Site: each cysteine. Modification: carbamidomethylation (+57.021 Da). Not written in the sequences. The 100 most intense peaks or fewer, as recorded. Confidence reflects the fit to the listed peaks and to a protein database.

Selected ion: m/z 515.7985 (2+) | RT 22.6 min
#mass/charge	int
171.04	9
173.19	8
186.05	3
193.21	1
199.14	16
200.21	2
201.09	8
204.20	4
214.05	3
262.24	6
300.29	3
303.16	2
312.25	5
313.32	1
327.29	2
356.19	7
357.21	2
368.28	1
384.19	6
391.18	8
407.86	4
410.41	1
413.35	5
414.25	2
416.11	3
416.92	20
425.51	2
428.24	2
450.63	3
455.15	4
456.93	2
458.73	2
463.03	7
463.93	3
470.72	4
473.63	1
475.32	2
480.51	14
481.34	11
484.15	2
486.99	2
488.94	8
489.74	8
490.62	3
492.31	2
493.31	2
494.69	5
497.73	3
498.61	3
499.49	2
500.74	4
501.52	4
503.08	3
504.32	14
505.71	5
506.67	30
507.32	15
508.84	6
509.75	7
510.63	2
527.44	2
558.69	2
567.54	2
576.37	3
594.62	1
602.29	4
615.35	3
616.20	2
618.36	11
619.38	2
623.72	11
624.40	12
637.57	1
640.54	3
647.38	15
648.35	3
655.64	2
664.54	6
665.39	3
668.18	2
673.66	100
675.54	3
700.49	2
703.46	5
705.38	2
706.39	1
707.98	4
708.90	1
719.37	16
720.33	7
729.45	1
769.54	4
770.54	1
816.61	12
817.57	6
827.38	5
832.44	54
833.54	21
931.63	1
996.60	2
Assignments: 171.04: a2; 199.14: b2; 262.24: y2; 312.25: b3; 391.18: y3; 413.35: b4; 414.25: b4 13C; 416.92: y7²⁺; 504.32: y4; 506.67: precursor-H2O²⁺; 618.36: y5; 619.38: y5 13C; 640.54: b6; 719.37: y6; 720.33: y6 13C; 769.54: b7; 770.54: b7 13C; 832.44: y7; 833.54: y7 13C
Candidate: VVLTNIESR 99%
Modified residues: none; Monoisotopic mass: 1029.5819 Da; Explained intensity: 36%; Bonds covered: 6 of 8; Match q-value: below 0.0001; Taxon: Eubacterium limosum; Precursor neutral mass: 1029.582 Da; Residues whose order the peaks leave open: S8-R9

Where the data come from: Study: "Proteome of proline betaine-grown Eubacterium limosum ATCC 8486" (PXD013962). organism=Eubacterium limosum. Conditions of this sample: strain: ATCC 8486; material: cells; medium: defined medium with 50 mM proline betaine; treatment: growth substrate proline betaine. Digested with trypsin. Acquired on Orbitrap Fusion. Expect fragment mass errors of up to 0.5 m/z.